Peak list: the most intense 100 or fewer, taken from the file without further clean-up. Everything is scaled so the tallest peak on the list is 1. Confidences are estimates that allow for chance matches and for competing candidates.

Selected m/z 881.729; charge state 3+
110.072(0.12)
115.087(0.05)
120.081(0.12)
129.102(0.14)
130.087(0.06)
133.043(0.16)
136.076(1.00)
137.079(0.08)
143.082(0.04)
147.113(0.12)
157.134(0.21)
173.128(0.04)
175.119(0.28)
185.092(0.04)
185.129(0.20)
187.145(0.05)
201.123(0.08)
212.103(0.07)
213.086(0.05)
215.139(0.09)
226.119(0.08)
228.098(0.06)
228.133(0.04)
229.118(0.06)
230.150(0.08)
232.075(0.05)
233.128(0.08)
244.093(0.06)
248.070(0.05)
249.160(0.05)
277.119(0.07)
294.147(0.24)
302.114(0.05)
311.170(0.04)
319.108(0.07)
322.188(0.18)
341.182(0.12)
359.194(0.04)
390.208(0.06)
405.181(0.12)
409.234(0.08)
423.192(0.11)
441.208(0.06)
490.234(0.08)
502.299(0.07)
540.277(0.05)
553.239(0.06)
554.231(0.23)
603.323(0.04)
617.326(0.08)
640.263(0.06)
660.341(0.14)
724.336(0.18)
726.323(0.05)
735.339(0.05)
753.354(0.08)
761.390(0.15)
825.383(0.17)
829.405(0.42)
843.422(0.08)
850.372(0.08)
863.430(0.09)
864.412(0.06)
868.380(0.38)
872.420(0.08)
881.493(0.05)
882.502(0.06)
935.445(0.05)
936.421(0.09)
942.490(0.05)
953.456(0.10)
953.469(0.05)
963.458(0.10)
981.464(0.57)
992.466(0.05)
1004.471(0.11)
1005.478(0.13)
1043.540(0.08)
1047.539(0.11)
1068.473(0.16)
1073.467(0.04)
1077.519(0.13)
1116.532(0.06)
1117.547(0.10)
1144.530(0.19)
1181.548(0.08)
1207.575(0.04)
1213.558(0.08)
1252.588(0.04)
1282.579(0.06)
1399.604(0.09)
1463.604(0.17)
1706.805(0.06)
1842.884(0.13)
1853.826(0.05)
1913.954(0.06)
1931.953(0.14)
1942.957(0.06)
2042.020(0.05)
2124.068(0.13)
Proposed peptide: AATN[Deamidated]GHSIDIYSC[Carbamidomethyl]ALDQTGLMEM[Oxidation]K (prob. 0.95)
Intensity explained: 62% | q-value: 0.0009 | Measured neutral mass: 2642.165 Da
Peak assignments: 147.113 y1, 294.147 y2, 423.192 y3, 212.103 y3 2+, 554.231 y4, 724.336 y6, 825.383 y7, 953.456 y8, 1068.473 y9, 1181.548 y10, 1252.588 y11, 143.082 b2, 553.239 b6, 277.119 b6 2+, 640.263 b7, 753.354 b8, 868.380 b9, 981.464 b10, 1144.530 b11, 129.102 y1-H2O, 130.087 y1-NH3, 230.150 y2-CH4SO, 359.194 y3-CH4SO, 405.181 y3-H2O, 490.234 y4-CH4SO, 660.341 y6-CH4SO, 761.390 y7-CH4SO, 935.445 y8-H2O, 936.421 y8-NH3, 1004.471 y9-CH4SO, 226.119 b3-H2O, 735.339 b8-H2O, 850.372 b9-H2O, 963.458 b10-H2O, 1213.558 b12-H2O, 115.087 a2, 953.469 a10, 1116.532 a11, 157.134 int. AL-CO, 173.128 int. SI-CO, 185.129 int. AL, 201.123 int. SI, 229.118 int. ID, 232.075 int. C[Carbamidomethyl]A, 244.093 int. DQ, 248.070 int. SC[Carbamidomethyl], 319.108 int. SC[Carbamidomethyl]A, 110.072 immonium H, 133.043 immonium C(cam), 136.076 immonium Y, 137.079 immonium Y iso1, 1005.478 y9-CH4SO iso1

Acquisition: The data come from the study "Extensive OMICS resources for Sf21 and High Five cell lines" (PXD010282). Species in the dataset: Spodoptera frugiperda and Trichoplusia ni. Proteins were cut into peptides with trypsin. The software merged each recognised isotope cluster into one peak at charge 1.